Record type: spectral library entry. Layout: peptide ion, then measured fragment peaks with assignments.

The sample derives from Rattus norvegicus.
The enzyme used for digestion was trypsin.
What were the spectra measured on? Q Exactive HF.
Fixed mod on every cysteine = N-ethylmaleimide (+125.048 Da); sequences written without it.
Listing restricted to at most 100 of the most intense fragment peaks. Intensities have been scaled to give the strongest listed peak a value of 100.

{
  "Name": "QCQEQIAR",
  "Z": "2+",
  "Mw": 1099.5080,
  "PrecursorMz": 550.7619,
  "peak_list": [[83.061, 3], [84.045, 19, "immonium E-H2O"], [84.081, 42], [86.097, 35, "immonium L/I"], [87.056, 3], [101.064, 3], [101.071, 35, "a1"], [102.055, 7, "immonium E"], [104.053, 3], [107.734, 3], [110.071, 14], [112.087, 6, "immonium R-NH3"], [115.087, 4], [116.070, 3], [120.081, 10], [129.066, 4], [129.102, 100], [129.112, 4, "immonium R"], [130.065, 13], [130.086, 11], [131.081, 4], [136.075, 8], [141.102, 6], [147.112, 15], [153.067, 11], [158.091, 5, "y1-NH3"], [159.076, 7], [159.112, 3], [167.054, 4], [169.097, 10], [169.133, 16], [170.059, 4], [171.113, 3], [175.119, 54, "y1"], [181.059, 4], [186.123, 4], [197.128, 6], [200.138, 7], [201.069, 12], [209.128, 7], [214.154, 5], [215.861, 4], [218.150, 4], [226.116, 4], [229.128, 6, "y2-NH3"], [239.093, 9], [240.132, 6], [241.081, 5], [246.130, 3], [246.156, 28, "y2"], [254.148, 7], [258.108, 8], [258.142, 4], [261.155, 6], [267.079, 6], [272.170, 3], [273.119, 3], [305.181, 4], [309.119, 10], [311.114, 10], [312.100, 30], [329.125, 4, "a2"], [339.111, 6, "b2-H2O"], [340.095, 14, "b2-NH3"], [343.207, 4], [357.121, 7, "b2"], [357.189, 3], [358.206, 9], [359.242, 15, "y3"], [363.694, 7, "y6-H2O^2+"], [370.688, 5], [410.757, 4], [428.213, 3], [468.153, 9, "b3-NH3"], [470.270, 7, "y4-NH3"], [483.301, 4], [487.300, 24, "y4"], [533.248, 8], [541.754, 63, "precursor-H2O^2+"], [547.318, 4], [597.200, 5, "b4-NH3"], [598.325, 6, "y5-H2O"], [616.340, 22, "y5"], [617.336, 6], [618.350, 6], [619.295, 4], [643.309, 4], [689.381, 3], [710.351, 4], [711.356, 4], [715.406, 8], [724.275, 4, "b5-H2O"], [726.383, 3, "y6-H2O"], [727.374, 16, "y6-NH3"], [740.362, 3], [744.398, 26, "y6"], [745.392, 6], [820.518, 5], [875.474, 8], [972.451, 7, "y7"]]
}
Probability: 99%

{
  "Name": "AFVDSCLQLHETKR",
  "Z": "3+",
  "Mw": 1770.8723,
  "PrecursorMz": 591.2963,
  "peak_list": [[129.102, 8], [136.076, 2], [143.118, 2], [147.113, 3], [155.081, 2], [169.097, 4], [173.128, 5], [175.119, 26, "y1"], [185.164, 29], [187.107, 4, "internal VD-CO"], [191.117, 100, "a2"], [201.069, 16], [201.123, 6], [203.066, 3, "internal DS"], [213.159, 61], [215.102, 8, "internal VD"], [219.112, 48, "b2"], [219.148, 10], [227.175, 4], [240.133, 11], [242.149, 3, "internal LQ"], [258.144, 9], [276.166, 5], [281.223, 5], [284.124, 3, "internal VDS-H2O"], [288.101, 4, "internal SC-CO"], [302.135, 4, "internal VDS"], [303.213, 4, "y2"], [314.153, 4], [316.095, 8, "internal SC"], [318.181, 2, "b3"], [326.243, 45], [343.233, 8], [355.195, 3], [366.711, 2], [369.710, 2], [371.228, 5], [379.190, 8], [381.177, 8], [385.117, 3], [385.170, 2], [397.316, 4], [404.261, 12, "y3"], [413.112, 11, "internal DSC-H2O"], [414.764, 3], [418.235, 3], [425.311, 4], [427.771, 3], [429.180, 3, "internal SCL"], [431.123, 9, "internal DSC"], [447.252, 3, "y7-H2O^2+"], [447.745, 3, "y7-NH3^2+"], [456.255, 3, "y7^2+"], [456.763, 2], [470.204, 3, "internal CLQ"], [484.182, 4], [486.289, 15], [509.272, 11], [512.177, 2], [512.800, 9, "y8^2+"], [533.305, 15, "y4"], [534.315, 3], [544.206, 4, "internal DSCL"], [603.298, 5], [620.303, 11], [626.827, 9, "y9^2+"], [638.310, 5], [653.320, 3], [660.316, 5], [661.827, 2, "y10-NH3^2+"], [662.325, 3, "y10-NH3^2+ 13C"], [670.354, 60, "y5"], [670.843, 19], [672.368, 3], [697.314, 23], [718.850, 7, "y11-H2O^2+"], [719.352, 9, "y11-H2O^2+ 13C"], [719.845, 5], [727.856, 44, "y11^2+"], [732.414, 6], [739.363, 4], [757.371, 69], [768.393, 2, "y12-H2O^2+"], [768.880, 5, "y12-NH3^2+"], [777.391, 26, "y12^2+"], [783.297, 2], [783.447, 30, "y6"], [810.395, 19], [856.447, 7], [894.477, 5, "y7-NH3"], [911.503, 26, "y7"], [913.500, 3], [923.475, 2], [969.518, 4], [971.576, 5], [980.502, 13], [1024.586, 11, "y8"], [1067.534, 18], [1252.638, 2, "y9"], [1339.693, 3, "y10"]]
}
Probability: 99%